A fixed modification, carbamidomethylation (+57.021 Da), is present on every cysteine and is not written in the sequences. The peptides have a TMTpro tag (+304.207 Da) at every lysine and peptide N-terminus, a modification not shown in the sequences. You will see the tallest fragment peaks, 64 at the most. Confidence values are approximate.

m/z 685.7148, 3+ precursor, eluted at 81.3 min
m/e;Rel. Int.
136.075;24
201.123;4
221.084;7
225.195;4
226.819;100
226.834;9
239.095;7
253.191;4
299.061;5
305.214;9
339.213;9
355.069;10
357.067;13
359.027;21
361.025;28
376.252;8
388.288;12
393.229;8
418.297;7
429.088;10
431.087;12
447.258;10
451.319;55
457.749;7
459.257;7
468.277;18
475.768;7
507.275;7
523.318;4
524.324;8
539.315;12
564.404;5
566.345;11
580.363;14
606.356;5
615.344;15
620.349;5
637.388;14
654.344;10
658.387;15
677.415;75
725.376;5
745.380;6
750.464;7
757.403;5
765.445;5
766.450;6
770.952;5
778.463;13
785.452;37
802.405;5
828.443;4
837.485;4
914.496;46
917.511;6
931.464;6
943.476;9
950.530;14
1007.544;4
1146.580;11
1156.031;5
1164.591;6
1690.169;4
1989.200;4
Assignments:
y3: 677.415
y1: 451.319
b5: 914.496
b4: 785.452
imm(Y): 136.075
b1: 468.277
b2: 615.344
a3: 658.387
y2: 580.363
y4: 778.463
b7-18: 1146.580
y3^2: 339.213
cleaved tag: 305.214
b7: 1164.591
int(SL): 201.123
Top candidate: YFAVEYSLTPEK
Certainty: 99%
Calculated monoisotopic mass: 2054.1221 Da
Precursor mass error: +0.2 ppm
Explained intensity: 42%
Bonds covered: 9 of 11
Protein: Tyrosine specific protein phosphatase (Bd0771, Q6MPS3)
Protein positions: 228-239
Measured neutral mass: 2054.123 Da

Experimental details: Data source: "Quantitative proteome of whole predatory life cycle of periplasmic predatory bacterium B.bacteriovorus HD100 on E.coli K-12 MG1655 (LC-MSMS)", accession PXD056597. The sample was prepared from Bdellovibrio bacteriovorus HD100. Sample conditions: strain: HD100 and K-12 MG1655; material: cell pellet; genotype: wild type; medium: Ca/HEPES buffer. The peptides result from digestion with trypsin. Recorded on Orbitrap Fusion Lumos.